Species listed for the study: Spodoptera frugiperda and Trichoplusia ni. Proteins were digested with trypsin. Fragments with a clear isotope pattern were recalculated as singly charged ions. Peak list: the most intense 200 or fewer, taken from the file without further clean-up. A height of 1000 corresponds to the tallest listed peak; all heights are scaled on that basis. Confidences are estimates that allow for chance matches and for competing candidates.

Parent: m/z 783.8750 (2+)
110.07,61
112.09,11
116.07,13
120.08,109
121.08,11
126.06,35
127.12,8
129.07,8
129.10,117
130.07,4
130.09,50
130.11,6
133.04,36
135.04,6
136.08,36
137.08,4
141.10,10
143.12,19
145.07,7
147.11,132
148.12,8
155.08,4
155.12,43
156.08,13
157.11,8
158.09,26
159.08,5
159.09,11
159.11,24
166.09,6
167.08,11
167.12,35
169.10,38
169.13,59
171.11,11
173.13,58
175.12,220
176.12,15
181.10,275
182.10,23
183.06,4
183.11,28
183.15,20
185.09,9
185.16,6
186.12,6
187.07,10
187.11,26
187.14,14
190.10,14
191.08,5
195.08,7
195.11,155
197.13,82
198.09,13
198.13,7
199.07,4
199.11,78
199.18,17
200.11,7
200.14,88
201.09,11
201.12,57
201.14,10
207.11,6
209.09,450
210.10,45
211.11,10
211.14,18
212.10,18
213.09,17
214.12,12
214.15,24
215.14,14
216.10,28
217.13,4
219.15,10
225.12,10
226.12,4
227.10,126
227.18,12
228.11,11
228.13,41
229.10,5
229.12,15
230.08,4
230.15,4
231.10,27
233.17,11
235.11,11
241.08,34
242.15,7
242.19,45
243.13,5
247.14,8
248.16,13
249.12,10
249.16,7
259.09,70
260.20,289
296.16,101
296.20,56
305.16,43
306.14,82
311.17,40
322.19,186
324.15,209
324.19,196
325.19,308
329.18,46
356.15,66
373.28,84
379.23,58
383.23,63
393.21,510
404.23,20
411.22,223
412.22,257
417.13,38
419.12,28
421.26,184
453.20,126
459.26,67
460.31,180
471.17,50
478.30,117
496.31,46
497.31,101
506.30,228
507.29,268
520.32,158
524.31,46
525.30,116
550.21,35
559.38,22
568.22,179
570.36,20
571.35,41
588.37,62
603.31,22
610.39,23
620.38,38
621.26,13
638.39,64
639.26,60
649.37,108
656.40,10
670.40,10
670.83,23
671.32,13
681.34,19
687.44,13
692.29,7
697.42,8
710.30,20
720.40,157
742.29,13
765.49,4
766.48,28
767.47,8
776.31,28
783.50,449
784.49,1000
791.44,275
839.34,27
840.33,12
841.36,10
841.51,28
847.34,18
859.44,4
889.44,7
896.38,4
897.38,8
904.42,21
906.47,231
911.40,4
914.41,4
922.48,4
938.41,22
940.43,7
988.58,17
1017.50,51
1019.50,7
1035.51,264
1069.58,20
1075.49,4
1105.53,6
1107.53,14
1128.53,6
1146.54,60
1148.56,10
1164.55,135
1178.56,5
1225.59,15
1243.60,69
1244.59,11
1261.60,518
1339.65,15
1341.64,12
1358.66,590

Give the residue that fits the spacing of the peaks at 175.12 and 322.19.
Subtraction gives 147.07, which matches the residue mass of phenylalanine (F) (147.07).

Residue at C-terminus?
R (arginine).

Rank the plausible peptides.
[Gln->pyro-Glu]-QPPPEEDAAEVVFR - 0.99

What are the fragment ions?
R-NH3 immonium: 112.09
F immonium: 120.08
F immonium isotope: 121.08
y1-H2O: 157.11
y1-NH3: 158.09
internal DA-CO: 159.08
internal PP-CO: 167.12
y1: 175.12
y1 isotope: 176.12
a2: 181.10
a2 isotope: 182.10
internal DA: 187.07
b2-H2O: 191.08
internal PP: 195.11
internal PE-CO: 199.11
internal PE-CO isotope: 200.11
internal AE: 201.09
internal EV-CO: 201.12
b2: 209.09
b2 isotope: 210.10
internal EV-H2O: 211.11
internal VF-CO: 219.15
internal PE: 227.10
internal PE isotope: 228.11
internal EV: 229.12
internal EE-CO: 231.10
internal EE-H2O: 241.08
internal VF: 247.14
internal EE: 259.09
y2-NH3: 305.16
b3: 306.14
y2: 322.19
internal PPE: 324.15
internal PEE: 356.15
y3-NH3: 404.23
y3: 421.26
internal PPEE: 453.20
internal PEED: 471.17
y4: 520.32
internal PPEED: 568.22
internal PPEEDA: 639.26
y5: 649.37
y12-H2O++: 670.83
y6: 720.40
b7: 776.31
y7: 791.44
b8: 847.34
y8-NH3: 889.44
y8: 906.47
y9-H2O: 1017.50
y9: 1035.51
y10-H2O: 1146.54
y10: 1164.55
y11-H2O: 1243.60
y11-NH3: 1244.59
y11: 1261.60
y12-NH3: 1341.64
y12: 1358.66

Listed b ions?
b2, b3, b7 and b8.